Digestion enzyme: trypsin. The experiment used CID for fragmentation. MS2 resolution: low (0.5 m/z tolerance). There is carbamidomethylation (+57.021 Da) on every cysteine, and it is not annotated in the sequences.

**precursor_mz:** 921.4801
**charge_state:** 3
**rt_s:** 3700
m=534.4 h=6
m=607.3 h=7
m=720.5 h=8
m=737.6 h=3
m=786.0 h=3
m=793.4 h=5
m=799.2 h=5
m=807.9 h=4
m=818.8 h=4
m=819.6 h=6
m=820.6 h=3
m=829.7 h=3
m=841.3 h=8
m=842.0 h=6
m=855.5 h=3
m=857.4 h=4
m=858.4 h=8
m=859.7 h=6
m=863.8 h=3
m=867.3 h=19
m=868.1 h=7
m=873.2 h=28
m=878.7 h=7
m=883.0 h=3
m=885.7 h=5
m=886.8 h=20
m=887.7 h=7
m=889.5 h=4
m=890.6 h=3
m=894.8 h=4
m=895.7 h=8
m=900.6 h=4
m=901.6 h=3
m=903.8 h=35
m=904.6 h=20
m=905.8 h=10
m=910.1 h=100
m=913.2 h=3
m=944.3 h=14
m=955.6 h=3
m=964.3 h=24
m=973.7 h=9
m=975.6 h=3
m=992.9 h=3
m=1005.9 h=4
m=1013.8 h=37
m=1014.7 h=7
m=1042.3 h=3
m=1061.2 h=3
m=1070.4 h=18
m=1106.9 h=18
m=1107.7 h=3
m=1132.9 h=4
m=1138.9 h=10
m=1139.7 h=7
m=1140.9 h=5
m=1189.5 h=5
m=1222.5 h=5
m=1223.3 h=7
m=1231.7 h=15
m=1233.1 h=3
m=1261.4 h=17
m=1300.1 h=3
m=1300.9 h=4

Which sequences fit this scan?
QLGSTHIVVGRPITQSDNPVESYHK
Reliability: confident, 99%
Competing matches: none

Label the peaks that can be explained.
534.4 is y(4); 607.3 is b(6)-NH3; 807.9 is y(14)++; 895.7 is b(17)++; 964.3 is y(17)++; 973.7 is y(8); 1013.8 is y(18)++; 1070.4 is y(19)++ or y(9)-H2O; 1138.9 is y(20)++; 1261.4 is y(23)++

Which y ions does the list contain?
y4, y8, y14, y17, y18, y20 and y23.